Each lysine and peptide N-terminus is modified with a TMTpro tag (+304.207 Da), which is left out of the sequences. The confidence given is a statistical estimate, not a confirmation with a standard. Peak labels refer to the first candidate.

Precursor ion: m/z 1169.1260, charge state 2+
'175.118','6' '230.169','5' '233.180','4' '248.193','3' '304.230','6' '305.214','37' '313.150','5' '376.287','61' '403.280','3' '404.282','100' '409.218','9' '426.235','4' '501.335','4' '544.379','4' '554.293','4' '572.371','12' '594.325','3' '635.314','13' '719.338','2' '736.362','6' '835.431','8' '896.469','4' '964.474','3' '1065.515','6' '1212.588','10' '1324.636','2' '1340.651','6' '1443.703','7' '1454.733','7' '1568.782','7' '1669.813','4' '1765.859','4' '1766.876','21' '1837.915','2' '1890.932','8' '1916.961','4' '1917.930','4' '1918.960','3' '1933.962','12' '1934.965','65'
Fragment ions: 175.12 [y1], 409.22 [y3], 635.31 [y5], 736.36 [y6], 835.43 [y7], 964.47 [y8], 1065.52 [y9], 1212.59 [y10], 1340.65 [y11], 1765.86 [y15], 1933.96 [y17], 404.28 [b1], 501.34 [b2], 572.37 [b3], 719.34 [y6-NH3], 376.29 [a1], 544.38 [a3], 313.15 [int. PTN], 426.24 [int. PTNL], 554.29 [int. PTNLQ], 594.33 [int. PAPTNL], 305.21 [tag ion]
Match: VPAPTNLQFTEVTPESFR
Posterior probability: 99%
Calculated mass: 2336.2337 Da
Share of listed intensity explained: 67%
Bonds covered: 12 of 17
Organism: Mus musculus
Order taken from the database: P4-L7, P14-E15, S16-F17

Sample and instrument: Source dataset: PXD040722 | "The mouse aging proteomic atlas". The material is from Mus musculus. The sample: strain: C57BL/6J; genotype: wild type; mixed in run: ages 6, 15, 24 and 30 months. Enzyme: trypsin. Instrument for these spectra: Orbitrap Fusion Lumos.